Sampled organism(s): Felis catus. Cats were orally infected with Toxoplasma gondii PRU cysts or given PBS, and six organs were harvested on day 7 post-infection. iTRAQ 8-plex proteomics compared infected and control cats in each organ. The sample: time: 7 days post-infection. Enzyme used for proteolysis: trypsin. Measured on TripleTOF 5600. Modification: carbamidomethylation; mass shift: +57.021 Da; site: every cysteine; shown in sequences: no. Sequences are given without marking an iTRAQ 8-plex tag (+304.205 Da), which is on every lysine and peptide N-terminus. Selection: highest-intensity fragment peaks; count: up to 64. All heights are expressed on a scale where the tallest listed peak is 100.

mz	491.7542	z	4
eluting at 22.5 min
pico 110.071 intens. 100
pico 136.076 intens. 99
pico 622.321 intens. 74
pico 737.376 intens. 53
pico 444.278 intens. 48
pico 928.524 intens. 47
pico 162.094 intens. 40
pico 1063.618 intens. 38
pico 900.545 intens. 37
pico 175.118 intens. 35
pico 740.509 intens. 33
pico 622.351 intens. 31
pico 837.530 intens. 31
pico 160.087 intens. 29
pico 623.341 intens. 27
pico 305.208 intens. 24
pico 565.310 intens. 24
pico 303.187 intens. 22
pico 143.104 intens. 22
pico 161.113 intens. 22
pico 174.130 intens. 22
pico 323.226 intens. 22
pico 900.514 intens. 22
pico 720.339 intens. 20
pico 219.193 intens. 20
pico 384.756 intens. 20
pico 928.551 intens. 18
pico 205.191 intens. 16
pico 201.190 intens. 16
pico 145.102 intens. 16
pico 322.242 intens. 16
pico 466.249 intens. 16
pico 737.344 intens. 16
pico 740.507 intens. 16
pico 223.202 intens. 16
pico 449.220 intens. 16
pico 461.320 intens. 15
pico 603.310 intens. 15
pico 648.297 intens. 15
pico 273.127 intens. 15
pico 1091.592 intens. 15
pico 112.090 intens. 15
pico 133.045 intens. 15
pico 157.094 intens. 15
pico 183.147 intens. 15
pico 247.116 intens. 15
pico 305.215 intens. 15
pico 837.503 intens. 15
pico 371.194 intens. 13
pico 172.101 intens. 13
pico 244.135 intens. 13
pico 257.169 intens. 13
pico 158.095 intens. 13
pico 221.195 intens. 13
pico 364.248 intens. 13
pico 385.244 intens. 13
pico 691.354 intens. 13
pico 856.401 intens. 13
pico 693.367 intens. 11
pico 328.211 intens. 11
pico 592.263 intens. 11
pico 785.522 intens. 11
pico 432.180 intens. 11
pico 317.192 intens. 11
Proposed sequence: RPPLCYHNGVQYR
Confidence: 99%
Next best: none in contention
PTMs: only the fixed ones
Chemical formula: C80[13C]7H134N27[15N]O22S
Theoretical neutral mass: 1963.0153 Da
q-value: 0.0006
From protein: Thrombospondin 1 (THBS1, A0ABI7YQD1)
Residues: 314-326
Order taken from the database: H7-N8, Q11-Y12
Assigned peaks: 110.071 immonium H | 136.076 immonium Y | 158.095 y1-NH3 | 175.118 y1 | 328.211 b3^2 | 384.756 b4^2 | 449.220 y3-NH3 | 461.320 b1 | 466.249 y3 | 565.310 y4 | 622.321 y5 | 691.354 b9-H2O^2 | 856.401 y7-NH3 | 928.524 b5 | 1091.592 b6